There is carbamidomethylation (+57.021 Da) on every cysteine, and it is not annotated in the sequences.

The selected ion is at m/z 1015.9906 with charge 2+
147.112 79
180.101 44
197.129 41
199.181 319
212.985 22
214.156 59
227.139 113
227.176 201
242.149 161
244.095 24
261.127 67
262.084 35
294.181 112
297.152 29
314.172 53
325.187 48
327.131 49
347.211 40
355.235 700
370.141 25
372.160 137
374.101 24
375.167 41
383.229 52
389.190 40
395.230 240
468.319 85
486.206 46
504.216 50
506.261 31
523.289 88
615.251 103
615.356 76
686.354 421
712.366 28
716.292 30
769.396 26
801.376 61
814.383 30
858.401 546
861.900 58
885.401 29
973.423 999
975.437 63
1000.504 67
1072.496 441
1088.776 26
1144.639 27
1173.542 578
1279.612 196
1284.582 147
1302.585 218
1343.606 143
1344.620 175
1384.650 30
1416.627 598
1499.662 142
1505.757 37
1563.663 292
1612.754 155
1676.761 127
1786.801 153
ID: LIQLM(+15.99)NETVDGDYQTFK
Probability: 99%
Alternative assignments: -
PTMs: oxidation on M5
Molecular formula: C89H139N21O31S
Precursor mass error: -0.0 ppm
Explained intensity: 80%
From protein: Pyruvate dehydrogenase E1 component (aceE, A0A330GE00)
Protein's organism: Enterobacter cloacae
Identified fragments: 147.112 [y1]; 199.181 [a2]; 214.156 [internal IQ-28]; 227.176 [b2]; 242.149 [internal IQ]; 244.095 [internal NE]; 261.127 [internal LM(+15.99)]; 262.084 [internal M(+15.99)N]; 294.181 [y2]; 355.235 [b3]; 375.167 [internal LM(+15.99)N]; 395.230 [y3]; 468.319 [b4]; 504.216 [internal LM(+15.99)NE]; 506.261 [y4-17]; 523.289 [y4]; 615.356 [b5]; 686.354 [y5]; 712.366 [b6-17]; 801.376 [y6]; 858.401 [y7]; 973.423 [y8]; 1072.496 [y9]; 1173.542 [y10]; 1284.582 [y11-18]; 1302.585 [y11]; 1416.627 [y12]; 1499.662 [y13-64]; 1563.663 [y13]; 1612.754 [y14-64]; 1676.761 [y14]; 1786.801 [y15-18]

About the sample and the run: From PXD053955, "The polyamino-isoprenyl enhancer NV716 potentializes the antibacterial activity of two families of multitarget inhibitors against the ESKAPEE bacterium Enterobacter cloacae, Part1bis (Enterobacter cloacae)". The sample material stems from Enterobacter cloacae. Conditions of this sample: strain: ATCC 23355; material: cell lysate; extract: streptavidin enrichment of click-labelled proteins. enzyme=trypsin. Acquisition instrument: Q Exactive Plus. Fragments with a clear isotope pattern were recalculated as singly charged ions.